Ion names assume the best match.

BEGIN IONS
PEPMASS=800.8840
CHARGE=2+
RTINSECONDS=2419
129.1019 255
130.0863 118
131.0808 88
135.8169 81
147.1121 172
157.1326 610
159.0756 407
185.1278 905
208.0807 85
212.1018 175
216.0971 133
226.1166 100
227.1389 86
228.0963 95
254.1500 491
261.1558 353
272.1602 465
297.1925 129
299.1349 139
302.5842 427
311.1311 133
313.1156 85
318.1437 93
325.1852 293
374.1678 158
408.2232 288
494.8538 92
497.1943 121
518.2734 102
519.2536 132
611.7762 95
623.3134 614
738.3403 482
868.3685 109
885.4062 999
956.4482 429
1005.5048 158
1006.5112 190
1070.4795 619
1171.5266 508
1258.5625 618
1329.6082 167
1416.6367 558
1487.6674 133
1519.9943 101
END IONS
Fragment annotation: 147.1121 -> y1, 261.1558 -> y2, 408.2232 -> y3, 623.3134 -> y5, 738.3403 -> y6, 885.4062 -> y7, 956.4482 -> y8, 1070.4795 -> y9, 1171.5266 -> y10, 1258.5625 -> y11, 1329.6082 -> y12, 1416.6367 -> y13, 1487.6674 -> y14, 185.1278 -> b2, 272.1602 -> b3, 129.1019 -> y1-H2O, 130.0863 -> y1-NH3, 518.2734 -> y4-H2O, 519.2536 -> y4-NH3, 868.3685 -> y7-NH3, 254.1500 -> b3-H2O, 325.1852 -> b4-H2O, 157.1326 -> a2, 131.0808 -> AS-CO internal, 159.0756 -> AS internal, 216.0971 -> TN internal, 374.1678 -> ASTN internal
Sequence: IASASTNAFDSQFNK 0.99
Error: +0.3 ppm
Bond coverage: 13 of 14
Source protein: Histone H1 (ASPBRDRAFT_37544, A0A1L9V334)
Residues: 60-74

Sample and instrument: The sample was sourced from Aspergillus brasiliensis CBS 101740. Digestion: trypsin. Acquisition was done on Q Exactive HF.